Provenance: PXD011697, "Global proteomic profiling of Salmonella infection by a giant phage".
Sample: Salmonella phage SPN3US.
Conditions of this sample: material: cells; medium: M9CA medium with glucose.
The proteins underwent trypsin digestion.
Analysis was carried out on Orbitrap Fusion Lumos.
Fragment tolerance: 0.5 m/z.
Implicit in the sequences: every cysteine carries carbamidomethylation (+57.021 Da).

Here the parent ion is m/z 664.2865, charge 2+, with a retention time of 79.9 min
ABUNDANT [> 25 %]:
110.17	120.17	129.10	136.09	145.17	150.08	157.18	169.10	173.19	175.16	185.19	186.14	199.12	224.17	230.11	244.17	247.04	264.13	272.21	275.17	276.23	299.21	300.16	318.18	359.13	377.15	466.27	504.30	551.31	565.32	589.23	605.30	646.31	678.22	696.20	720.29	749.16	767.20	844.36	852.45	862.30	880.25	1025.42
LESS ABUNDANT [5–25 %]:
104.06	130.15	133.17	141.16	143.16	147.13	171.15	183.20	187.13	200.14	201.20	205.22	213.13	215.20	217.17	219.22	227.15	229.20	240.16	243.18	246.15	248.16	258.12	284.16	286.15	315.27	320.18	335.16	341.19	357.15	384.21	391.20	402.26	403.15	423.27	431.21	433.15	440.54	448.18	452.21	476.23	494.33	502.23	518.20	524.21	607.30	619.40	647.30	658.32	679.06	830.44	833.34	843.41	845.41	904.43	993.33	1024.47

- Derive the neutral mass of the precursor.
  The calculation (m/z − 1.00728) × 2 returns 1326.558 Da.

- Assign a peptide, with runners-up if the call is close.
  CSEFGDAIIANM, probability 99%

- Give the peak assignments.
  104.06 is Imm-M, 120.17 is Imm-F, 150.08 is y1, 230.11 is b2-18, 246.15 is y2-18, 264.13 is y2, 335.16 is y3, 359.13 is b3-18, 377.15 is b3, 431.21 is y4-17, 448.18 is y4, 524.21 is b4, 678.22 is b6-18, 696.20 is b6, 767.20 is b7, 862.30 is b8-18, 880.25 is b8